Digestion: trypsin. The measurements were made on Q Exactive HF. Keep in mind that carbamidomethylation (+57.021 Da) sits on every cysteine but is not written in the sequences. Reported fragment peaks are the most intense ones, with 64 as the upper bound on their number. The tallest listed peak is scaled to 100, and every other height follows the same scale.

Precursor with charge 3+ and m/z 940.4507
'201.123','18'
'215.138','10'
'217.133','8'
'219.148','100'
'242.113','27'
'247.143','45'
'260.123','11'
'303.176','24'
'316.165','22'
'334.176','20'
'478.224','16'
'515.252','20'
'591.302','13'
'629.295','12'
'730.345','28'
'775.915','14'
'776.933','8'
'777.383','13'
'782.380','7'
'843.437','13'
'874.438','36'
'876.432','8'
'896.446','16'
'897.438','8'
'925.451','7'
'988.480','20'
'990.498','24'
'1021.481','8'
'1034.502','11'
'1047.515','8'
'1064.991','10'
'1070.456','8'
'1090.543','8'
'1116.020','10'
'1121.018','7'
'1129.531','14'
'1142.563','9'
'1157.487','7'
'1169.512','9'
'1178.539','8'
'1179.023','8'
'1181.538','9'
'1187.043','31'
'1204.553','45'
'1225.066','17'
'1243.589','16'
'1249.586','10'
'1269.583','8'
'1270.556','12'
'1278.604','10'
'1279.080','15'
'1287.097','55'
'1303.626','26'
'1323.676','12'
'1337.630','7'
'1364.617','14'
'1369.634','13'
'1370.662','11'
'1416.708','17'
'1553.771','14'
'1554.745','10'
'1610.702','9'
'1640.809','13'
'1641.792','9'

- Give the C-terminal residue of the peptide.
  Arginine, written R.

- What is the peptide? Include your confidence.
  FVSIDESTNWSHLVSENPWLSSER
Posterior probability: 99%
Lower-ranked matches: none

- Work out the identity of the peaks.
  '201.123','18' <internal-SI>
'215.138','10' <unassigned>
'217.133','8' <unassigned>
'219.148','100' <a2>
'242.113','27' <unassigned>
'247.143','45' <b2>
'260.123','11' <unassigned>
'303.176','24' <unassigned>
'316.165','22' <b3-H2O>
'334.176','20' <b3>
'478.224','16' <y4>
'515.252','20' <unassigned>
'591.302','13' <y5>
'629.295','12' <unassigned>
'730.345','28' <unassigned>
'775.915','14' <unassigned>
'776.933','8' <unassigned>
'777.383','13' <y6>
'782.380','7' <unassigned>
'843.437','13' <unassigned>
'874.438','36' <y7>
'876.432','8' <unassigned>
'896.446','16' <unassigned>
'897.438','8' <unassigned>
'925.451','7' <unassigned>
'988.480','20' <y8>
'990.498','24' <unassigned>
'1021.481','8' <y17 2+>
'1034.502','11' <unassigned>
'1047.515','8' <unassigned>
'1064.991','10' <y18 2+>
'1070.456','8' <unassigned>
'1090.543','8' <unassigned>
'1116.020','10' <unassigned>
'1121.018','7' <y19-NH3 2+>
'1129.531','14' <y19 2+>
'1142.563','9' <unassigned>
'1157.487','7' <unassigned>
'1169.512','9' <unassigned>
'1178.539','8' <y20-NH3 2+>
'1179.023','8' <unassigned>
'1181.538','9' <unassigned>
'1187.043','31' <y20 2+>
'1204.553','45' <y10>
'1225.066','17' <unassigned>
'1243.589','16' <y21 2+>
'1249.586','10' <b22-H2O 2+>
'1269.583','8' <unassigned>
'1270.556','12' <unassigned>
'1278.604','10' <y22-NH3 2+>
'1279.080','15' <unassigned>
'1287.097','55' <y22 2+>
'1303.626','26' <y11>
'1323.676','12' <unassigned>
'1337.630','7' <unassigned>
'1364.617','14' <unassigned>
'1369.634','13' <unassigned>
'1370.662','11' <unassigned>
'1416.708','17' <y12>
'1553.771','14' <y13>
'1554.745','10' <unassigned>
'1610.702','9' <unassigned>
'1640.809','13' <y14>
'1641.792','9' <unassigned>
Probably mixed in: STAISMYFELDAKDCVFITNPDQR/3 at m/z 941.11, with b3 260.12, y2 303.18, y4 515.25, y5 629.30, y6 730.35, y8 990.50, y11 1364.62